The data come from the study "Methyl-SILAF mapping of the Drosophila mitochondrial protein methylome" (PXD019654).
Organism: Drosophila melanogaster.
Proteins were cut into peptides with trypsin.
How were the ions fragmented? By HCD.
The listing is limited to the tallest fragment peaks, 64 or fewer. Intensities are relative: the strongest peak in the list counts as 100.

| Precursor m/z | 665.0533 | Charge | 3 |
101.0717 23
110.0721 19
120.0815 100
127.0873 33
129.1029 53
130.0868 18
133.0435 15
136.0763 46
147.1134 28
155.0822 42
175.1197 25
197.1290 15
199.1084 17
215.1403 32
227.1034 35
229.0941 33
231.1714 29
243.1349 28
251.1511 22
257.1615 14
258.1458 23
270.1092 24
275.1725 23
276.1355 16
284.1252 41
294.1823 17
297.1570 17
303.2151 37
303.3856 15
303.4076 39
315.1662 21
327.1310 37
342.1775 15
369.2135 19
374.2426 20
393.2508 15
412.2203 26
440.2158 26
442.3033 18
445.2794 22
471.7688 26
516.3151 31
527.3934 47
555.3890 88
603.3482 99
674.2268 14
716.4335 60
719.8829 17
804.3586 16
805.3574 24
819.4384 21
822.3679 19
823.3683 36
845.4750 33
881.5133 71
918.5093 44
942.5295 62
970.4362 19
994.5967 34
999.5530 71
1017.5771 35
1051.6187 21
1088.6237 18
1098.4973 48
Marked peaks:
- 603.3482: y6
- 555.3890: b5
- 881.5133: b9
- 999.5530: y10
- 942.5295: y9
- 716.4335: y7
- 129.1029: y1-H2O
- 527.3934: a5
- 284.1252: internal-GPE
- 327.1310: internal-PGDG
- 994.5967: b10
- 845.4750: y8
- 516.3151: y5
- 147.1134: y1
- 471.7688: y9 2+
- 440.2158: internal-PGDGI
- 270.1092: internal-PGD
- 275.1725: y2
- 258.1458: y2-NH3
- 101.0717: Q immonium
- 445.2794: y4
- 1051.6187: b11
- 374.2426: y3
- 442.3033: b4
- 130.0868: y1-NH3
- 719.8829: y15 2+
- 257.1615: y2-H2O
Potential peptides:
1. KVTLIPGDGIGPEISAAVQK [very strong, 99%]
Mass error: +6.3 ppm; Backbone bonds with an ion: 13 of 19; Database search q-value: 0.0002; Protein match: Probable isocitrate dehydrogenase [NAD] subunit alpha, mitochondrial (Idh3a, Q9VWH4); Location: 49-68; Protein's organism: Drosophila melanogaster